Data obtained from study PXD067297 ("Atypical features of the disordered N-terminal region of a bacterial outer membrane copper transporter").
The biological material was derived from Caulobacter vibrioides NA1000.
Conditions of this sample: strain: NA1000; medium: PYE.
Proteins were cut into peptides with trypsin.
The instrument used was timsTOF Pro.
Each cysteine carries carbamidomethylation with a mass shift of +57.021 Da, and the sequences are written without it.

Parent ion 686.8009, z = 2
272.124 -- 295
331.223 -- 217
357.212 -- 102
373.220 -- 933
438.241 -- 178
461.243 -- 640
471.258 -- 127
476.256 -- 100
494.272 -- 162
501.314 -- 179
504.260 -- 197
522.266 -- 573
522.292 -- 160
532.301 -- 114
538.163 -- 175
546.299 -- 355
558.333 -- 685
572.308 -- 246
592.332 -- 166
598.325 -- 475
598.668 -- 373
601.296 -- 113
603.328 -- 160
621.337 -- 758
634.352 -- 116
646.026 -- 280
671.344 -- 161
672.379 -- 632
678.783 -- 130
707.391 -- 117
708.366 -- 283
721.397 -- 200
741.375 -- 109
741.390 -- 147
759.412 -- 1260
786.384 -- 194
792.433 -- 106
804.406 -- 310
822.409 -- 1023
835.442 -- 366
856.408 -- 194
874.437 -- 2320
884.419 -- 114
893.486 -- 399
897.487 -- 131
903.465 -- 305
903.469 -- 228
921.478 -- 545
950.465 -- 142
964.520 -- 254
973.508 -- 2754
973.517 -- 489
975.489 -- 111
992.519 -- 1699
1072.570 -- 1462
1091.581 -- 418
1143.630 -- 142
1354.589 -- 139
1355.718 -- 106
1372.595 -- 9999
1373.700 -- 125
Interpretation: FCDDFEVERR 0.90
PTMs: only the fixed ones
Formula: C58H85N17O20S
Precursor mass error: -0.4 ppm
Matched intensity: 32%
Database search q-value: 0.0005
Matched peaks:
272.124 -- 295 (none)
331.223 -- 217 (y2)
357.212 -- 102 (none)
373.220 -- 933 (none)
438.241 -- 178 (none)
461.243 -- 640 (none)
471.258 -- 127 (none)
476.256 -- 100 (none)
494.272 -- 162 (none)
501.314 -- 179 (none)
504.260 -- 197 (none)
522.266 -- 573 (none)
522.292 -- 160 (none)
532.301 -- 114 (none)
538.163 -- 175 (b4)
546.299 -- 355 (none)
558.333 -- 685 (none)
572.308 -- 246 (none)
592.332 -- 166 (none)
598.325 -- 475 (none)
598.668 -- 373 (none)
601.296 -- 113 (none)
603.328 -- 160 (none)
621.337 -- 758 (none)
634.352 -- 116 (none)
646.026 -- 280 (none)
671.344 -- 161 (y5-NH3)
672.379 -- 632 (none)
678.783 -- 130 (none)
707.391 -- 117 (none)
708.366 -- 283 (none)
721.397 -- 200 (none)
741.375 -- 109 (none)
741.390 -- 147 (none)
759.412 -- 1260 (none)
786.384 -- 194 (none)
792.433 -- 106 (none)
804.406 -- 310 (none)
822.409 -- 1023 (none)
835.442 -- 366 (y6)
856.408 -- 194 (none)
874.437 -- 2320 (none)
884.419 -- 114 (none)
893.486 -- 399 (none)
897.487 -- 131 (none)
903.465 -- 305 (none)
903.469 -- 228 (none)
921.478 -- 545 (none)
950.465 -- 142 (y7)
964.520 -- 254 (none)
973.508 -- 2754 (none)
973.517 -- 489 (none)
975.489 -- 111 (none)
992.519 -- 1699 (none)
1072.570 -- 1462 (none)
1091.581 -- 418 (none)
1143.630 -- 142 (none)
1354.589 -- 139 (none)
1355.718 -- 106 (none)
1372.595 -- 9999 (parent)
1373.700 -- 125 (none)